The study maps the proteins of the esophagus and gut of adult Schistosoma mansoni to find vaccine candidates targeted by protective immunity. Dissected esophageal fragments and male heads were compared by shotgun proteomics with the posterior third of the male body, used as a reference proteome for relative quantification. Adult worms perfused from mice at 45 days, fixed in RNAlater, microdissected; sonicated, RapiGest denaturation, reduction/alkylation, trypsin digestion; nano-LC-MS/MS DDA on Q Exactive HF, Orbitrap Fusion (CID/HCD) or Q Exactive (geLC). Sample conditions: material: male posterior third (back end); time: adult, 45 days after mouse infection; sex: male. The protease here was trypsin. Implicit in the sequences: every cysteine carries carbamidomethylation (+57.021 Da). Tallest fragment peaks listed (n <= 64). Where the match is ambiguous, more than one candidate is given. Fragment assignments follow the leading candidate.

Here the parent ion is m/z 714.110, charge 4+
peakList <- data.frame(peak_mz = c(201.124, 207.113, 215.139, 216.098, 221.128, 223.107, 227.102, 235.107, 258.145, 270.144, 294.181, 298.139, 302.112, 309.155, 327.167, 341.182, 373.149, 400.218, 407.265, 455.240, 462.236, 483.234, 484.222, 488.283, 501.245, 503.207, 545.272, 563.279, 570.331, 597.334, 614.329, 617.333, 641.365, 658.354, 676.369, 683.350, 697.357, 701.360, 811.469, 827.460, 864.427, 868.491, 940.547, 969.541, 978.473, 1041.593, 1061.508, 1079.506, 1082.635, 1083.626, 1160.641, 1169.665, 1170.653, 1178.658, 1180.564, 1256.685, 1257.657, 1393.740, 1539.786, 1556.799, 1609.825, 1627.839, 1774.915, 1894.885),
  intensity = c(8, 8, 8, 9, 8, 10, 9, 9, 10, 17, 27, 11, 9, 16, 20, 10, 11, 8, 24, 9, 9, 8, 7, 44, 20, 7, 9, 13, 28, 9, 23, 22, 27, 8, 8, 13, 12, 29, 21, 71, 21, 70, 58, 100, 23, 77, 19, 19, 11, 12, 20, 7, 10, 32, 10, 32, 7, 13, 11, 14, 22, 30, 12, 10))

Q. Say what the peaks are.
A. y4 at 488.283 | y5 +E at 617.333 | y7 +LP at 827.460 | y8 +I at 940.547 | y9 +T at 1041.593 | y10 +H at 1178.658 | y12 +TN at 1393.740 | y13 +Y at 1556.799 | y14 +A at 1627.839 | y15 +F at 1774.915 | b4 at 501.245 | b5 +I at 614.329 | b6 +S at 701.360 | b7 +Y at 864.427 | b8 +N at 978.473 | b9 +T at 1079.506 | y3-NH3 at 400.218 | y6-NH3 at 697.357 | y10-H2O at 1160.641 | y13-NH3 at 1539.786 | y14-H2O at 1609.825 | b4-H2O at 483.234 | b4-NH3 at 484.222 | b6-H2O at 683.350 | b9-H2O at 1061.508 | internal-IS at 201.124 | internal-AY-CO at 207.113 | internal-TI at 215.139 | internal-NT at 216.098 | internal-PE at 227.102 | internal-AY at 235.107 | internal-PEA at 298.139 | internal-WD at 302.112 | internal-AWD at 373.149

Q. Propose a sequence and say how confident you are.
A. KAWDISYNTFAYTNHTILPEALER, probability 0.99

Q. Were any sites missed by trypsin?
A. 1, after K1.

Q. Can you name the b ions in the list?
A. b4, b5, b6, b7, b8 and b9.

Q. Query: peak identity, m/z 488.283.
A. m/z: 488.283 | Ion: y4 | Description: the last 4 residues (ALER), charge 1+